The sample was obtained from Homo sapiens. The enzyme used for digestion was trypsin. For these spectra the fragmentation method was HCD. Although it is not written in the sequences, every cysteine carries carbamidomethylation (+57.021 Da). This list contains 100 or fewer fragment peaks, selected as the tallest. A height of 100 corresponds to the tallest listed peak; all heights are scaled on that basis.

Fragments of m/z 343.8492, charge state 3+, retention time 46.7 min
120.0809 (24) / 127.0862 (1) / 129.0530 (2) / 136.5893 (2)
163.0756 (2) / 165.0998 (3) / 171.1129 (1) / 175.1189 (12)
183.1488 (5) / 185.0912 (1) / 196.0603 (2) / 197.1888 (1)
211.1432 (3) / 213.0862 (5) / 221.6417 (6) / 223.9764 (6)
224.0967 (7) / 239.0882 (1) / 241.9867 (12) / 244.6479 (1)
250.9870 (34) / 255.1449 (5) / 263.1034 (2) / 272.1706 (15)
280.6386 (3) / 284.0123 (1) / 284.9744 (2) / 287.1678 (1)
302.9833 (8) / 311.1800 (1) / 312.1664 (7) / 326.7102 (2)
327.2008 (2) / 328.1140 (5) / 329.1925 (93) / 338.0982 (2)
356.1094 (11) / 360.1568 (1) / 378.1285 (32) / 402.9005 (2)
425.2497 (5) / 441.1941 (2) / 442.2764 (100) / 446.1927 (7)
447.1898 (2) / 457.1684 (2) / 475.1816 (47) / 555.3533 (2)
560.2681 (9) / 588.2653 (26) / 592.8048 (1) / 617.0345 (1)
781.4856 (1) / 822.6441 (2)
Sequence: FDDPLLGPR
Certainty: almost certain, 99%
Chemical formula: C47H72N12O14; Share of listed intensity explained: 78%; Protein: Leucine--tRNA ligase, cytoplasmic (LARS1, Q9P2J5); Protein's organism: Homo sapiens; Neutral mass: 1028.526 Da; Order taken from the database: F1-D2
Annotated peaks:
442.2764  y_4
329.1925  y_3
475.1816  b_4
378.1285  b_3
588.2653  b_5
120.0809  immonium F
272.1706  y_2
175.1189  y_1
560.2681  a_5
312.1664  y_3-NH3
221.6417  y_4^2
328.1140  int DDP
255.1449  y_2-NH3
183.1488  int PL-CO
425.2497  y_4-NH3
213.0862  int DP
165.0998  y_3^2
211.1432  int PL
447.1898  a_4
457.1684  b_4-H2O
326.7102  y_6^2
136.5893  y_2^2
263.1034  b_2
441.1941  int DDPL
185.0912  int DP-CO
171.1129  int LG
311.1800  y_3-H2O